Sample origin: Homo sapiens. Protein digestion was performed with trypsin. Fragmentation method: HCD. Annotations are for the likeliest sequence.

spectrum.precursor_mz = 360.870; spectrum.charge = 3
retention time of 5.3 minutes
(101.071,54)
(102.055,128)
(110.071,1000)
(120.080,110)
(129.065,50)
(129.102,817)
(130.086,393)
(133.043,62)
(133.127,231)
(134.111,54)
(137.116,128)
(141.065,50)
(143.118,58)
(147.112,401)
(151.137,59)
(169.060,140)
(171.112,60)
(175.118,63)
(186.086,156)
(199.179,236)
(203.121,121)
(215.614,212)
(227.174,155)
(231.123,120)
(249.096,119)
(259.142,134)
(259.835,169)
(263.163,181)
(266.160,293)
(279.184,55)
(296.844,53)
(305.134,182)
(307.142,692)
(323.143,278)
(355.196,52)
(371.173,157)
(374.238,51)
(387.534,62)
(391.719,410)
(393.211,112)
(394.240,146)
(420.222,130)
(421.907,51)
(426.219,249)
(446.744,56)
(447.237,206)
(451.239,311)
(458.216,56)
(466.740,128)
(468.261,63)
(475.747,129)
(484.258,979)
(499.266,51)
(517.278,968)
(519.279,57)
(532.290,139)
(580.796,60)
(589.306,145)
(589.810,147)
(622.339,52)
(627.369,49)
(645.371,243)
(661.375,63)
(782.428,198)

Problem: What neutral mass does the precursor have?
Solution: Evaluating 3 × (m/z − 1.00728) gives 1079.588 Da.

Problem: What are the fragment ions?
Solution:
  147.11 y1
  307.14 y2
  420.22 y3
  517.28 y4
  259.14 y4^2
  645.37 y5
  782.43 y6
  391.72 y6^2
  484.26 y8^2
  171.11 b2
  661.38 b6
  129.10 y1-H2O
  130.09 y1-NH3
  499.27 y4-H2O
  447.24 y7-NH3^2
  475.75 y8-NH3^2
  143.12 a2
  355.20 prec-NH3^3
  186.09 int(GQ)
  266.16 int(HK)
  323.14 int(GQH)
  371.17 int(PIC(+57.02))
  451.24 int(GQHK)
  101.07 imm Q
  110.07 imm H
  133.04 imm C(cam)

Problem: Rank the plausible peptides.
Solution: LGQHKPIC(+57.02)K 99%

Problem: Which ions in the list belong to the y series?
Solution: y1, y2, y3, y4, y5, y6 and y8.

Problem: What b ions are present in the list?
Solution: b2 and b6.

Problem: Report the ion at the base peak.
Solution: Peak at m/z 110.071, assigned imm H: the immonium ion of histidine.